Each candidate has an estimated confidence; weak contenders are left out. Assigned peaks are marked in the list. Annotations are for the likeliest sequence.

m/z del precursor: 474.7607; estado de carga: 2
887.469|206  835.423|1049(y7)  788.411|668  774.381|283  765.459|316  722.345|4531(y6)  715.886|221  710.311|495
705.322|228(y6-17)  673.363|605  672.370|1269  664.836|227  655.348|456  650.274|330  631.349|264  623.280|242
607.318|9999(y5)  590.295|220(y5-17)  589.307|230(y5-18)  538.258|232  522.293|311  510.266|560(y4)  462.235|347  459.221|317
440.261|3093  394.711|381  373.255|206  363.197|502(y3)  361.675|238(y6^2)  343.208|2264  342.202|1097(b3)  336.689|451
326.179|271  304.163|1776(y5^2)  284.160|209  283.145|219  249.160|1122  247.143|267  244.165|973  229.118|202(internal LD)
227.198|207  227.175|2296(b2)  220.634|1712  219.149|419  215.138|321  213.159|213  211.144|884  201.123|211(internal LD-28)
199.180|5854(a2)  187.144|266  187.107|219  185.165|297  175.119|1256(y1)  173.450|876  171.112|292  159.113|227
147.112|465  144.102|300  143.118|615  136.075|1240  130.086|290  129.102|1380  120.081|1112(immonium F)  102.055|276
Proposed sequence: ILDPFTSR
Probability: 99%
PTMs: none; Mass error: -0.8 ppm

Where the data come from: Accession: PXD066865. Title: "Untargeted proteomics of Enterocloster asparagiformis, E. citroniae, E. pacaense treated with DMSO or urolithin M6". Sample conditions: material: cell lysate; treatment: vehicle (DMSO); time: 4 h. The proteins underwent trypsin digestion. Mass spectrometer: Orbitrap Fusion.